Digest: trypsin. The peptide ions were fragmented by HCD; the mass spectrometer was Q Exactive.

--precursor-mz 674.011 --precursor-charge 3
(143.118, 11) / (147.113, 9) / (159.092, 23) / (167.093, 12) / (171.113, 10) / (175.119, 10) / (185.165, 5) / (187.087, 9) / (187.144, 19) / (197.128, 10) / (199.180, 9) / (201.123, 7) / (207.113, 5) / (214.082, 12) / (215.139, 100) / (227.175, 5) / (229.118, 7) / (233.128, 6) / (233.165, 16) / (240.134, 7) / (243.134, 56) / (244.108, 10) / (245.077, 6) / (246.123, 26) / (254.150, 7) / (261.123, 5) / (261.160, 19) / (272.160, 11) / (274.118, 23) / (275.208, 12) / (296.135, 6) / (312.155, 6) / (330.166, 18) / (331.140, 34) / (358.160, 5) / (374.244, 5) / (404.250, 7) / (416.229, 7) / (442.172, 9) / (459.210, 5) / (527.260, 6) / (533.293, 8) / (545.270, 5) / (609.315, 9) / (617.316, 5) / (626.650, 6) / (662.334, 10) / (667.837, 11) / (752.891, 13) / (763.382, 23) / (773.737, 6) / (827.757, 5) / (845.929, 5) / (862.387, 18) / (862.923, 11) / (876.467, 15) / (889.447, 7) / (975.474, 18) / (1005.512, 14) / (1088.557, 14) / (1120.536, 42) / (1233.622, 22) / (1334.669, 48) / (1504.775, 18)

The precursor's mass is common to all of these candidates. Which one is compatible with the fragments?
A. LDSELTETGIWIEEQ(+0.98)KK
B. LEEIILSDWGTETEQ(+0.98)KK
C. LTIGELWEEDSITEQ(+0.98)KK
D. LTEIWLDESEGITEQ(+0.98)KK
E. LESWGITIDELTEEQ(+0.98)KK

LESWGITIDELTEEQ(+0.98)KK (E). Matched ions (b and y): 6 for A, 7 for B, 5 for C, 5 for D and 19 for E.

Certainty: 99%
Matched peaks: GI-CO internal 143.118, y1 147.113, imm W 159.092, GI internal 171.113, ID-CO internal 201.123, a2 215.139, ID internal 229.118, b2 243.134, WG internal 244.108, DE internal 245.077, SW-CO internal 246.123, GIT-H2O internal 254.150, GIT internal 272.160, SW internal 274.118, y2 275.208, b3-H2O 312.155, b3 330.166, SWG internal 331.140, IDE internal 358.160, y3 404.250, TIDE internal 459.210, y4 533.293, y10 2+ 617.316, y5 662.334, y11 2+ 667.837, y13 2+ 752.891, y6 763.382, y14 2+ 845.929, y7 876.467, y15 2+ 889.447, y8 1005.512, y9 1120.536, y10 1233.622, y11 1334.669, y13 1504.775